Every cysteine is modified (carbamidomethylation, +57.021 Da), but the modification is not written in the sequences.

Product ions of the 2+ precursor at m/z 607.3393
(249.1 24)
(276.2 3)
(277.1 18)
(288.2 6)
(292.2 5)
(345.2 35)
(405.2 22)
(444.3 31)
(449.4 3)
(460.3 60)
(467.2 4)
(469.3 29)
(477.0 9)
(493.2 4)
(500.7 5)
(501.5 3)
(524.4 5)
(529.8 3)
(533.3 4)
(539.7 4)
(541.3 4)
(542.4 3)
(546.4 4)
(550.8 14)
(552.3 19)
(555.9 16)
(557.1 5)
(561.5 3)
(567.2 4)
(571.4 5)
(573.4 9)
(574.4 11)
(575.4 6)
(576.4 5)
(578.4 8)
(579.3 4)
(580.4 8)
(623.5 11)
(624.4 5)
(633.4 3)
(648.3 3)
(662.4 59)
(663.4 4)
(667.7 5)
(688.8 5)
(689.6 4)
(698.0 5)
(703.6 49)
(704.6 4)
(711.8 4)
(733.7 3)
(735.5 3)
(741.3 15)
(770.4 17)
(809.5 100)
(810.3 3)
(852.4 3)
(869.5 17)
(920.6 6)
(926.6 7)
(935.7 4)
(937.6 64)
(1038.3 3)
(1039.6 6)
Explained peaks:
y2 288.2
y3 345.2
y4 444.3
y6 662.4
y7 809.5
y8 937.6
y8²⁺ 469.3
y9²⁺ 550.8
b2 277.1
b3 405.2
b4 552.3
b5 623.5
b6 770.4
b7 869.5
b8 926.6
b9 1039.6
y5-H2O 573.4
y5-NH3 574.4
y8-NH3 920.6
b7-NH3 852.4
a2 249.1
b5 iso1 624.4
y6 iso1 663.4
Proposed peptide: LYQFAFVGLR
Assignment confidence: confident
Chemical formula: C60H88N14O13
Theoretical neutral mass: 1212.6655 Da
Error: -1.2 ppm
Bonds covered: 9 of 9
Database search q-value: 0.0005
Measured neutral mass: 1212.664 Da

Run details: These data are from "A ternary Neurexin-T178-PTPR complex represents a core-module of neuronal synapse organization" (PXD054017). Species listed for the study: Mus musculus and Rattus norvegicus. Sample conditions: material: brain membrane fraction; genotype: HA-NLGN1 knock-in; treatment: affinity purification with anti-HA-NLGN1; method: Orbitrap Elite, CID top10. The sample was digested using trypsin. Fragment m/z values are accurate only to about 0.5.